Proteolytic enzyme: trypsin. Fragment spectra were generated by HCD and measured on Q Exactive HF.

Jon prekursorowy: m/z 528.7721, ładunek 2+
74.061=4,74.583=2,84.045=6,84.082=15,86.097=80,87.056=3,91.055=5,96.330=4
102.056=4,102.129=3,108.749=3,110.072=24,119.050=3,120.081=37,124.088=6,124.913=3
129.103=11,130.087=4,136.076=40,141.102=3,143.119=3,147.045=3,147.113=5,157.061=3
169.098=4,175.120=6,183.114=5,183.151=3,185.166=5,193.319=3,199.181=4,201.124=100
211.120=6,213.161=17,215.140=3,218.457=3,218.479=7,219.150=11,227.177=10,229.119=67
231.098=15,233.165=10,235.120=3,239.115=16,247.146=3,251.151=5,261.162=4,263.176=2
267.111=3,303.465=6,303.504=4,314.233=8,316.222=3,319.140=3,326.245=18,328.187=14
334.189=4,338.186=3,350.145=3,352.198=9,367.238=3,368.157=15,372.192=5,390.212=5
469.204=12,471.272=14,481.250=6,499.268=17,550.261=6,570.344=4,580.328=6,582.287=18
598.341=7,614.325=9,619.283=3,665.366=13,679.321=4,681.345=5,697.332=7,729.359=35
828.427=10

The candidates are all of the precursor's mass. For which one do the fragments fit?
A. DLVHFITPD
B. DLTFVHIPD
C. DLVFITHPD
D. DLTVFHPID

Best fit: C
Counting the matched b and y ions gives 5 for A, 4 for B, 8 for C and 3 for D.

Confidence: 99%
Fragment annotation: 231.098: y2 +PD | 368.157: y3 +H | 469.204: y4 +T | 582.287: y5 +I | 729.359: y6 +F | 828.427: y7 +V | 229.119: b2 +DL | 328.187: b3 +V | 350.145: y3-H2O | 201.124: a2 | 185.166: int(LV-CO) | 211.120: int(TH-CO) | 213.161: int(LV) | 215.140: int(IT) | 219.150: int(VF-CO) | 233.165: int(FI-CO) | 235.120: int(HP) | 239.115: int(TH) | 247.146: int(VF) | 261.162: int(FI) | 334.189: int(ITH-H2O) | 352.198: int(ITH) | 499.268: int(FITH) | 74.061: immonium T | 86.097: immonium L/I | 110.072: immonium H | 120.081: immonium F